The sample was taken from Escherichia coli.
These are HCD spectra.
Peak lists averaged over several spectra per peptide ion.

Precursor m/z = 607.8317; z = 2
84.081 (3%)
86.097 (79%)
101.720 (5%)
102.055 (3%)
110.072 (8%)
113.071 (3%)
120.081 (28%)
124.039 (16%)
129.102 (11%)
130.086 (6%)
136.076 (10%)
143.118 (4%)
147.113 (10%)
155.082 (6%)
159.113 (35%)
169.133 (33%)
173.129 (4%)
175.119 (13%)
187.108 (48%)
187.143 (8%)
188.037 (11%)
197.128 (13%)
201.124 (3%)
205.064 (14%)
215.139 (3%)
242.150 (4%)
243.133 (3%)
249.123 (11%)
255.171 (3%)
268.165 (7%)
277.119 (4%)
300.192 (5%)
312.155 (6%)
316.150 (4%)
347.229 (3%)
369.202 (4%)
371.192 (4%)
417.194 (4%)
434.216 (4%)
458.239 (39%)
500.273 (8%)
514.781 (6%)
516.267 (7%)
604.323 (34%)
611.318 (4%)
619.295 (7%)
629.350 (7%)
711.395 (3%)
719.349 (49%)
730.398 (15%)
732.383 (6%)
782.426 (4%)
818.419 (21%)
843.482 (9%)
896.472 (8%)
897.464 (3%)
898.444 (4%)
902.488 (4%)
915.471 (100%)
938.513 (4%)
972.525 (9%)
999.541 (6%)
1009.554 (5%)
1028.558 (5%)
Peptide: SVIPVDGLC[Carbamidomethyl]VR [0.99]
PTMs: carbamidomethylation on C9; Molecular formula: C52H91N15O16S; Share of listed intensity explained: 62%; Backbone bonds with an ion: 7 of 10; From protein: Aspartate-semialdehyde dehydrogenase (asd, P0A9Q9)
Fragment matches:
y1: 175.119
y3: 434.216
y5: 604.323
y6: 719.349
y7: 818.419
y8: 915.471
y8++: 458.239
y9: 1028.558
y9++: 514.781
b2: 187.108
b3: 300.192
y3-NH3: 417.194
y8-H2O: 897.464
y8-NH3: 898.444
a2: 159.113
int. PV-CO: 169.133
int. PV: 197.128
int. PVD: 312.155
imm(L/I): 86.097